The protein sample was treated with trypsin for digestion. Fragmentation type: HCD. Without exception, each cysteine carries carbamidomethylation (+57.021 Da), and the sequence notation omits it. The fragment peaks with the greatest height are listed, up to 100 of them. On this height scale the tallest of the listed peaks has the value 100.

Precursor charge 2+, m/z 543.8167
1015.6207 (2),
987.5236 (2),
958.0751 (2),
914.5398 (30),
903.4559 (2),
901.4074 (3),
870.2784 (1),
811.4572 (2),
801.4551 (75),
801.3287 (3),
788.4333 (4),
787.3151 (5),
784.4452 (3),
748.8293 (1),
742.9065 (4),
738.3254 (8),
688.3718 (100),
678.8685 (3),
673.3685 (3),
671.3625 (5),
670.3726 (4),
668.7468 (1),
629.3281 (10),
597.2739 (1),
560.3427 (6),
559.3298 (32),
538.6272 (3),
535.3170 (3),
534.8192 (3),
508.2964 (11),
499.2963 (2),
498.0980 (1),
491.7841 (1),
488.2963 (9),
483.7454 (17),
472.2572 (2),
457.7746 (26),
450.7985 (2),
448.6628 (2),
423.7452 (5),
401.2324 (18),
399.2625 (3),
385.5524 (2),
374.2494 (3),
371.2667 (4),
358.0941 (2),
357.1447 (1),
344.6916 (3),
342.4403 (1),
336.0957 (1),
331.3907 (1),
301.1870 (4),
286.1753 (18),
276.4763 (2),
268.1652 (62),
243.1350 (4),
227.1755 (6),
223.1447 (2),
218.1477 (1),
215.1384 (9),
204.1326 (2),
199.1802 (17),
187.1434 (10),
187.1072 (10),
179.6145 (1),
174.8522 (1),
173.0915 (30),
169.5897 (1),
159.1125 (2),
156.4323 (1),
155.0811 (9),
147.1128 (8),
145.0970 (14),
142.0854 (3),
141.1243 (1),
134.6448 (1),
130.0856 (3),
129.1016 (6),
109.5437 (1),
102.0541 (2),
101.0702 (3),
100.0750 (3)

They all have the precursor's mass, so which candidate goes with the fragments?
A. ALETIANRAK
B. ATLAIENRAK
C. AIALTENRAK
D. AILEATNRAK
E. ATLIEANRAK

(E)

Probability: 99%
Assigned peaks: y6+ = 688.37, y7+ = 801.46, b3-H2O+ = 268.17, y5+ = 559.33, b2+ = 173.09, y8+ = 914.54, y8++ = 457.77, b3+ = 286.18, y7++ = 401.23, int LI-CO = 199.18, a2+ = 145.10, y9++ = 508.30, int TL-CO = 187.14, b2-H2O+ = 155.08, int TL = 215.14, y4+ = 488.30, y1+ = 147.11, y1-H2O+ = 129.10, int LI = 227.18, a4+ = 371.27, int IE = 243.14, b4+ = 399.26, y6++ = 344.69, y3+ = 374.25, y1-NH3+ = 130.09, imm. E = 102.05, y9-H2O++ = 499.30, y2+ = 218.15